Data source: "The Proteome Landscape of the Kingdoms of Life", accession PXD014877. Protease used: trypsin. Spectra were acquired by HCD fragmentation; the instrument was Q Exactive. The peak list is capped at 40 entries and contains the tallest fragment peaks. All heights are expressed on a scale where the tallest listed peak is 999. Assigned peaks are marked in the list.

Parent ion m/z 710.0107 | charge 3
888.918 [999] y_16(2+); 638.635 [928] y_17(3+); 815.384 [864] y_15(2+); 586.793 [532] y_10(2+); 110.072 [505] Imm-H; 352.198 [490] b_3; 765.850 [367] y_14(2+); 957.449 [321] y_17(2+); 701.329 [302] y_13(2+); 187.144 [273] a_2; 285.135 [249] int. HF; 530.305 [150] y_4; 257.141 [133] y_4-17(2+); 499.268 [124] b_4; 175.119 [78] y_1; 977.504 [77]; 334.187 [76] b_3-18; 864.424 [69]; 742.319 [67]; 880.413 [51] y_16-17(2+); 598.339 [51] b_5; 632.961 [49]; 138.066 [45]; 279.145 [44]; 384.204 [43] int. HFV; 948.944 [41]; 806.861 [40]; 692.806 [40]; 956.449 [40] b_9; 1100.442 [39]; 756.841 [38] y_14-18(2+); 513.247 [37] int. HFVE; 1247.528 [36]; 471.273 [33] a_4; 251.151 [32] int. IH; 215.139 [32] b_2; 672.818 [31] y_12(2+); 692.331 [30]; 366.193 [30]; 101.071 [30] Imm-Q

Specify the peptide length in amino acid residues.
Number of residues: 19.

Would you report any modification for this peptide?
Negative.

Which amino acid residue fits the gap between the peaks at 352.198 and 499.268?
They sit 147.070 apart, and that matches phenylalanine (F) (residue mass 147.068).

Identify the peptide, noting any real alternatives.
TIHFVEGGDAGNREDQINR, 99%